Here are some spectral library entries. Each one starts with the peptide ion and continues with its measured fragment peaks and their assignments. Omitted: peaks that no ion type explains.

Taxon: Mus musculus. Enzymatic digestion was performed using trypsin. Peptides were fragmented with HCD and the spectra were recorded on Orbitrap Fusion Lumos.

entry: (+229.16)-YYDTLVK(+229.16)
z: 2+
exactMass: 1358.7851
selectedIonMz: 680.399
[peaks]
136.076,32 = Y immonium
217.082,38 = int. DT
230.170,1000 = cleaved tag
365.238,163 = a1
376.275,479 = y1
380.144,50 = int. YDT
393.233,253 = b1
475.344,175 = y2
528.302,51 = a2
556.296,96 = b2
588.428,83 = y3
671.323,494 = b3
689.475,306 = y4
754.362,31 = b4-H2O
772.371,226 = b4
804.503,116 = y5
857.458,78 = a5
867.443,50 = b5-H2O
885.455,284 = b5
967.566,192 = y6
984.523,170 = b6
$$$$
Estimated probability: 99%